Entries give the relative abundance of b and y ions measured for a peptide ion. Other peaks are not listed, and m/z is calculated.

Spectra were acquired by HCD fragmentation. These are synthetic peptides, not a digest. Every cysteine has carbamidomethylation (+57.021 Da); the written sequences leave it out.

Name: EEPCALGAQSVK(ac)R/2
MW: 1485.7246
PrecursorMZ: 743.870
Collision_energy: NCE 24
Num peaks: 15
175.119 2 y(1)
259.092 2 b(2)
345.224 2 y(2)
531.325 3 y(4)
587.213 2 b(5)
614.827 100 y(11) 2+
659.383 5 y(5)
700.297 4 b(6)
730.421 3 y(6)
787.442 22 y(7)
828.356 1 b(8)
900.526 9 y(8)
971.563 5 y(9)
1131.594 2 y(10)
1228.647 5 y(11)

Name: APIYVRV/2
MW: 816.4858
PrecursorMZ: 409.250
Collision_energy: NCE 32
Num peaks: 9
118.086 10 y(1)
169.097 18 b(2)
274.187 5 y(2)
282.181 2 b(3)
373.256 11 y(3)
373.732 26 y(6) 2+
536.319 100 y(4)
649.403 78 y(5)
746.456 15 y(6)

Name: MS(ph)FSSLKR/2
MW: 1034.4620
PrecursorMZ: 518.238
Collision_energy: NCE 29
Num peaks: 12
175.119 31 y(1)
252.169 3 y(4) 2+
295.685 15 y(5) 2+
299.046 9 b(2)
303.214 9 y(2)
369.219 15 y(6) 2+
416.298 12 y(3)
452.718 9 y(7) 2+
503.330 36 y(4)
590.362 100 y(5)
737.430 27 y(6)
904.429 8 y(7)

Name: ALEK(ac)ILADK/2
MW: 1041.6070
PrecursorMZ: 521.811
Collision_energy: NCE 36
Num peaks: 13
147.113 30 y(1)
185.128 61 b(2)
262.140 42 y(2)
314.171 5 b(3)
333.177 66 y(3)
446.261 69 y(4)
484.277 11 b(4)
486.292 5 y(8) 2+
559.345 55 y(5)
597.361 12 b(5)
729.451 59 y(6)
858.493 100 y(7)
971.577 4 y(8)

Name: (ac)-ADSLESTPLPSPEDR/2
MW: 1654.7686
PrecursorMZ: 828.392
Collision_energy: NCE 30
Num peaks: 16
175.119 12 y(1)
229.082 5 b(2)
290.146 4 y(2)
316.114 33 b(3)
429.198 38 b(4)
516.241 15 y(4)
558.241 19 b(5)
603.273 3 y(5)
645.273 2 b(6)
700.326 56 y(6)
813.410 3 y(7)
910.463 100 y(8)
1011.511 12 y(9)
1098.543 20 y(10)
1227.585 12 y(11)
1340.669 1 y(12)

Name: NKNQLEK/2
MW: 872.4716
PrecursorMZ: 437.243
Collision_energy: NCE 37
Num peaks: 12
147.113 100 y(1)
243.145 21 b(2)
259.153 5 y(4) 2+
276.155 40 y(2)
357.188 19 b(3)
380.222 21 y(6) 2+
389.239 39 y(3)
485.247 29 b(4)
517.298 19 y(4)
598.331 5 b(5)
631.341 87 y(5)
759.436 18 y(6)

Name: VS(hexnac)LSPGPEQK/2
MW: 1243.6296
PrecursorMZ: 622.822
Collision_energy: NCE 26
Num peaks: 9
147.113 4 y(1)
328.174 8 y(6) 2+
371.690 3 y(7) 2+
428.232 4 y(8) 2+
501.267 4 y(4)
558.288 4 y(5)
655.341 100 y(6)
742.373 36 y(7)
855.457 22 y(8)

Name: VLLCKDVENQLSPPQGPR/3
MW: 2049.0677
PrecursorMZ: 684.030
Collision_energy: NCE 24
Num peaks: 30
213.160 26 b(2)
272.172 2 y(2)
277.656 2 y(5) 2+
326.182 41 y(6) 2+
326.244 6 b(3)
329.193 3 y(3)
369.698 9 y(7) 2+
479.257 1 b(8) 2+
486.274 2 b(4)
536.279 7 b(9) 2+
547.291 1 y(10) 2+
554.305 10 y(5)
600.308 47 b(10) 2+
614.369 1 b(5)
651.357 95 y(6)
656.850 15 b(11) 2+
700.366 13 b(12) 2+
729.396 1 b(6)
738.389 100 y(7)
828.465 5 b(7)
851.473 29 y(8)
862.923 8 y(15) 2+
919.465 22 y(16) 2+
957.507 9 b(8)
976.007 2 y(17) 2+
979.532 2 y(9)
1071.550 5 b(9)
1199.609 7 b(10)
1312.693 3 b(11)
1399.725 4 b(12)

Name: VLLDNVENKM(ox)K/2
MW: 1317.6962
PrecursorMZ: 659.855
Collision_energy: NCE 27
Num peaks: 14
147.113 10 y(1)
213.160 89 b(2)
294.148 9 y(2)
326.244 11 b(3)
439.724 9 y(7) 2+
441.271 20 b(4)
497.237 10 y(8) 2+
536.286 12 y(4)
553.779 67 y(9) 2+
610.321 29 y(10) 2+
878.440 39 y(7)
993.467 89 y(8)
1106.551 100 y(9)
1219.635 5 y(10)

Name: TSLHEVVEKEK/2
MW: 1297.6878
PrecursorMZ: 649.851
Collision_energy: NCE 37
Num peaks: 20
147.113 66 y(1)
189.087 33 b(2)
276.155 50 y(2)
404.250 44 y(3)
439.230 57 b(4)
499.269 100 y(8) 2+
533.293 33 y(4)
555.811 16 y(9) 2+
568.273 97 b(5)
576.798 11 b(10) 2+
599.327 12 y(10) 2+
632.361 35 y(5)
667.341 74 b(6)
731.430 52 y(6)
766.409 26 b(7)
860.472 69 y(7)
895.452 27 b(8)
997.531 45 y(8)
1110.615 6 y(9)
1152.589 6 b(10)

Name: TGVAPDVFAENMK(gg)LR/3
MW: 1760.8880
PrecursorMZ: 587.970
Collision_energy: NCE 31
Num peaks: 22
159.076 37 b(2)
175.119 22 y(1)
258.145 62 b(3)
288.203 19 y(2)
329.182 19 b(4)
388.216 7 y(5) 2+
452.737 4 y(6) 2+
488.256 7 y(7) 2+
530.341 26 y(3)
541.262 7 b(6)
561.790 7 y(8) 2+
640.330 27 b(7)
661.381 23 y(4)
717.364 100 y(11) 2+
752.882 39 y(12) 2+
775.424 55 y(5)
787.398 6 b(8)
904.467 52 y(6)
975.504 72 y(7)
1122.572 54 y(8)
1221.641 8 y(9)
1336.668 7 y(10)

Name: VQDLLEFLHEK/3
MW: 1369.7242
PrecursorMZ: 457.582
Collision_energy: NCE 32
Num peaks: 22
147.113 9 y(1)
207.111 3 y(3) 2+
228.134 32 b(2)
263.653 4 y(4) 2+
276.155 22 y(2)
337.187 9 y(5) 2+
343.161 40 b(3)
401.708 3 y(6) 2+
413.214 88 y(3)
456.245 16 b(4)
458.250 21 y(7) 2+
514.792 7 y(8) 2+
526.298 43 y(4)
569.329 4 b(5)
572.306 8 y(9) 2+
636.335 2 y(10) 2+
673.367 87 y(5)
698.372 2 b(6)
802.409 100 y(6)
915.493 57 y(7)
1028.578 10 y(8)
1143.604 4 y(9)